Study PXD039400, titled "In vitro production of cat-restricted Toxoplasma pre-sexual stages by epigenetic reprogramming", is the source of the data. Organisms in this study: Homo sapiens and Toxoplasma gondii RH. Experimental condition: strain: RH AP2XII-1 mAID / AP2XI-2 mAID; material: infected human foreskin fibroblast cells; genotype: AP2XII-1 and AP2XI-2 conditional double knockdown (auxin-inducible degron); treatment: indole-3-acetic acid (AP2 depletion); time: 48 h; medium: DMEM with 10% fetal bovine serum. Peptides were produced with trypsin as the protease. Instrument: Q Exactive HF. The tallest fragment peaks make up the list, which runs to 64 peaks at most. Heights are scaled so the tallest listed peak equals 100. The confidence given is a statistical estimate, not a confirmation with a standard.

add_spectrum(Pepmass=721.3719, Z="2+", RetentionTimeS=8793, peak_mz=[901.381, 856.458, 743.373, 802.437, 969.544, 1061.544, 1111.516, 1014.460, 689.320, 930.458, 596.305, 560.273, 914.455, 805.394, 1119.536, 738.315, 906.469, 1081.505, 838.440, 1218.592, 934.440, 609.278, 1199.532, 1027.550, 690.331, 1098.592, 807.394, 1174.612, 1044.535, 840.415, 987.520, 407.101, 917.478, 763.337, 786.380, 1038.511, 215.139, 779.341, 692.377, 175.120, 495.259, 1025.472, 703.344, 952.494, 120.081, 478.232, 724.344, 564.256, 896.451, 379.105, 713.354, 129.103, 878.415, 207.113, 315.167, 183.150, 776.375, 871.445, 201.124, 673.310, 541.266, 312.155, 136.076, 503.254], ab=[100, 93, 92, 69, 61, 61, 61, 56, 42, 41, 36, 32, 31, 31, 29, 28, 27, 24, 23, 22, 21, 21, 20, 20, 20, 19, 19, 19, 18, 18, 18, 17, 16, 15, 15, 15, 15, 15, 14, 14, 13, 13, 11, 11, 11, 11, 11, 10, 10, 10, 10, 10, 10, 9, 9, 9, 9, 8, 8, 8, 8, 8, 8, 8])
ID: GATNELLFTNSFK, 99%
PTMs: none
Calculated mass: 1440.7249 Da
Matched intensity: 25%
Protein match: V-type proton ATPase subunit a (BN1205_022810, B6KJX9)
Measured neutral mass: 1440.729 Da
Order not fixed by the main ion series: G1-N4, N10-K13
Peak assignments: [(495.259, "y4"), (596.305, "y5"), (743.373, "y6"), (856.458, "y7"), (969.544, "y8"), (1098.592, "y9"), (129.103, "y1-18"), (478.232, "y4-17"), (930.458, "b9-17"), (120.081, "immonium F")]
Apparently also in the isolation window: ELSPLYEMEMAK/2 at m/z 720.84, with y5 609.278, y6 738.315, y7 901.381, y8 1014.460, y9 1111.516